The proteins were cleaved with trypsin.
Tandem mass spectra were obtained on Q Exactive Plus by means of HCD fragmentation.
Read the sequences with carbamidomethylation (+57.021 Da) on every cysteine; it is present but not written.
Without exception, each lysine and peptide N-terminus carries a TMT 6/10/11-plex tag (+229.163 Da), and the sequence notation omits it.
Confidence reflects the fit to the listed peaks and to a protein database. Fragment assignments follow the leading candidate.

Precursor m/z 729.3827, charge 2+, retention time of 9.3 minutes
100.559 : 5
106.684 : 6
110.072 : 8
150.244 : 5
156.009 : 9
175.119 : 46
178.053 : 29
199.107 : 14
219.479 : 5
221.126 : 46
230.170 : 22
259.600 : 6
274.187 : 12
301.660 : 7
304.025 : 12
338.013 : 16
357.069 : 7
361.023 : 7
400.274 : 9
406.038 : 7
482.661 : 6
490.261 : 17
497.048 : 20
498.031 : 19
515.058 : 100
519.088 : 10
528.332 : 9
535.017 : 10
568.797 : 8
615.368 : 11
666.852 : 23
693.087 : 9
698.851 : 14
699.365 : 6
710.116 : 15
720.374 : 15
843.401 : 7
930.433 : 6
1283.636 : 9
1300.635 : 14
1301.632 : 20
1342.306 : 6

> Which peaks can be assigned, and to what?
y1 = 175.119 | tag ion = 230.170 | y4 = 490.261 | precursor-H2O 2+ = 720.374 | b4 = 615.368 | b2 = 400.274 | b10 = 1283.636 | b3 = 528.332 | b9-H2O 2+ = 568.797 | imm H = 110.072 | y7 = 843.401 | y8 = 930.433

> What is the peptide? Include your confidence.
GLQSHSESVER (prob. 0.98)

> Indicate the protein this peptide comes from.
Selenocysteine-specific elongation factor (selB, A0A6P1ZIN4), residues 229 to 239.

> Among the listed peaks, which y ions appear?
y1, y4, y7 and y8.

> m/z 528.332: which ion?
The peak at m/z 528.332 comes from b3, that is, the first 3 residues (GLQ), charge 1+.

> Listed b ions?
b2, b3, b4 and b10.